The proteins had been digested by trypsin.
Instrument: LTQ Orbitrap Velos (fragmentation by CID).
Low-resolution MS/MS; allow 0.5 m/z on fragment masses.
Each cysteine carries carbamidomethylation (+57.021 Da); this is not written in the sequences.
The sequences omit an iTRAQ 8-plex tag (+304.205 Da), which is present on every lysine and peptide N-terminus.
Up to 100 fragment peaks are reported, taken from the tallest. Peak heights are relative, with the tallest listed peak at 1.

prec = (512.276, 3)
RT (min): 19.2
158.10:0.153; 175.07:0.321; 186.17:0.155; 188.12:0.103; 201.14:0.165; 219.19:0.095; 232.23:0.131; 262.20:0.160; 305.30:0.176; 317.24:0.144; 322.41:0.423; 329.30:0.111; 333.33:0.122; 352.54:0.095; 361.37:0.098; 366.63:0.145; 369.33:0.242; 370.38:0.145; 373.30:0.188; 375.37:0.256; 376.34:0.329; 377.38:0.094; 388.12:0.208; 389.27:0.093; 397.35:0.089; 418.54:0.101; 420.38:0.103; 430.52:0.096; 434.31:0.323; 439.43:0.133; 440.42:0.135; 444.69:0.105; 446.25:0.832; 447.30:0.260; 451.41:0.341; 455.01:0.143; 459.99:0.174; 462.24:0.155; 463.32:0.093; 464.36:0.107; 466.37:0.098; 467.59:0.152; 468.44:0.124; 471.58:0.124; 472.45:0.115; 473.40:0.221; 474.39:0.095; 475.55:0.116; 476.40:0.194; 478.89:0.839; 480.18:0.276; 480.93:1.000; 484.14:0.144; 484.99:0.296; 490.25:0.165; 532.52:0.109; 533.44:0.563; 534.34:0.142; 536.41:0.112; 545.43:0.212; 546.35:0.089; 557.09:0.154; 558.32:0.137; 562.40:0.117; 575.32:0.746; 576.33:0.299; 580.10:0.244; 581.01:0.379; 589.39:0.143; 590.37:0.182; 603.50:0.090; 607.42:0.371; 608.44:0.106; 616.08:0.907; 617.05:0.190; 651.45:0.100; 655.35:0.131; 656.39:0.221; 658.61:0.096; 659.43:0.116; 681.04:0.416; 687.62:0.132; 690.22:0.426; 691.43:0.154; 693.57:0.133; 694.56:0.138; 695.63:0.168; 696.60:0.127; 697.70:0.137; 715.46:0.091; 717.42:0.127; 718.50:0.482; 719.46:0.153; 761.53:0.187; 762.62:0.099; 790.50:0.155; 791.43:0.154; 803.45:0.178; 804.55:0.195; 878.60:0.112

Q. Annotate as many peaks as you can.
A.
175.07	y1 +R
446.25	y4 +AAE
575.32	y5 +E
690.22	y6 +D
803.45	y7 +I
376.34	b1 +A
480.93	b6++
545.43	b7++ +E
581.01	b8++ +A
681.04	b10++ +AE
158.10	y1-NH3
715.46	b4-NH3
607.42	b9-H2O++
377.38	b1 isotope

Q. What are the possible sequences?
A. AAERIDEAAER
Confidence in the match: secure, 99%